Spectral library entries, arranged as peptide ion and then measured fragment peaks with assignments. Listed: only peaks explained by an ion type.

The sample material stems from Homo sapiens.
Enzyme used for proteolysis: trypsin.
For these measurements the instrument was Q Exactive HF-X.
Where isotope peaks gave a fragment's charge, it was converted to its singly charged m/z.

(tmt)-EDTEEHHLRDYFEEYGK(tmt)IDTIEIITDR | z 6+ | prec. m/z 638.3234
(102.06,454) "Imm-E",
(110.07,555) "Imm-H",
(120.08,366) "Imm-F",
(136.08,760) "Imm-Y",
(158.09,139) "y1-NH3",
(175.12,848) "y1",
(187.14,120) "int. TI-CO",
(197.13,98) "int. TI-H2O",
(215.14,190) "int. TI",
(217.08,159) "int. DT",
(229.12,75) "int. ID",
(230.17,999) "cleaved tag",
(243.13,110) "int. IE",
(273.12,144) "y2-NH3",
(290.15,118) "y2",
(374.17,158) "y3-NH3",
(391.19,816) "y3",
(415.29,170) "int. GK(tmt)",
(474.24,225) "b2",
(504.28,814) "y4",
(617.36,440) "y5",
(643.40,270) "int. GK(tmt)ID",
(704.33,163) "b4",
(728.40,109) "y6-H2O",
(746.41,360) "y6",
(833.38,264) "b5",
(970.43,223) "b6",
(1107.49,109) "b7",
(1491.71,490) "b10",
(1626.78,94) "a11",
(1654.77,400) "b11",
(1773.84,265) "a12",
(1801.84,332) "b12",
(1902.89,234) "a13",
(1930.88,872) "b13",
(2031.93,166) "a14",
(2041.91,100) "b14-H2O",
(2059.93,915) "b14",
(2609.27,113) "a17",
(2619.26,145) "b17-H2O",
(2637.27,716) "b17",
(2847.37,101) "b19-H2O",
(2865.38,622) "b19",
(2948.42,220) "b20-H2O",
(2966.44,115) "b20"
Assignment confidence: confident, 99%